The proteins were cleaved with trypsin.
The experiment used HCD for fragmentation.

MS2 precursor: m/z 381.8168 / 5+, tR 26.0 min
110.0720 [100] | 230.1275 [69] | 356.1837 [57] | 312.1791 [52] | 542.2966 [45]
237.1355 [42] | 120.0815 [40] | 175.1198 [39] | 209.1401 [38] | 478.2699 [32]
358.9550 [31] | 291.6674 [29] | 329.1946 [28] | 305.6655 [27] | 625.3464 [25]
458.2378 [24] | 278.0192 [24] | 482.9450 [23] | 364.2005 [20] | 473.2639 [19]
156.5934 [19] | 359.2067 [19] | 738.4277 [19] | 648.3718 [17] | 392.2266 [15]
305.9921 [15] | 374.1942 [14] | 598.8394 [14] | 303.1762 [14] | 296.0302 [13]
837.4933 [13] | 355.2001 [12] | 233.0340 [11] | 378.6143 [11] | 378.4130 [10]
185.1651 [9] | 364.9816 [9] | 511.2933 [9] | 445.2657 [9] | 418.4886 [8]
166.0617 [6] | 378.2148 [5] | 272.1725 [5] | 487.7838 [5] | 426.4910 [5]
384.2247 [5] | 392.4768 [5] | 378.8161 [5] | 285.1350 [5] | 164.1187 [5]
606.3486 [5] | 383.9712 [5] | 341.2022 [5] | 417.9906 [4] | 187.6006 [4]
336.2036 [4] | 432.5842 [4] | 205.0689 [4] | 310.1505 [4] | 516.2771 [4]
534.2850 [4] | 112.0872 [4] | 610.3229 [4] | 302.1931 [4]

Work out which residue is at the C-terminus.
The residue is arginine (R).

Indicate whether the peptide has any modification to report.
No, there is none to report.

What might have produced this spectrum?
HVHVHVLPRKAGDFHR
Conf.: secure, 99%

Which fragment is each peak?
- 110.0720: imm(H)
- 112.0872: imm(R-17)
- 120.0815: imm(F)
- 156.5934: y2^2+
- 175.1198: y1
- 187.6006: b3^2+
- 209.1401: a2
- 230.1275: y3^2+
- 237.1355: b2
- 285.1350: FH internal
- 305.6655: b5^2+
- 312.1791: y2
- 336.2036: VHV internal
- 355.2001: b6^2+
- 356.1837: b3-18
- 374.1942: b3
- 378.2148: parent-18^5+
- 378.4130: parent-17^5+
- 378.6143: parent-17^5+ M+1
- 378.8161: parent-17^5+ M+2
- 432.5842: y11^3+
- 445.2657: a4
- 473.2639: b4
- 478.2699: y12^3+
- 482.9450: b13^3+
- 511.2933: y13^3+
- 542.2966: y9^2+
- 598.8394: y10^2+
- 610.3229: b5
- 625.3464: PRKAGD internal
- 648.3718: y11^2+

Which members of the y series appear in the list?
y1, y2, y3, y9, y10, y11, y12 and y13.

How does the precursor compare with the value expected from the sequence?
The computed m/z is 381.8152; the error is therefore +4.3 ppm.

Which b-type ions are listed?
b2, b3, b4, b5, b6 and b13.

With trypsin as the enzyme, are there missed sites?
The missed-cleavage count is 2, with no cut after R9 and K10.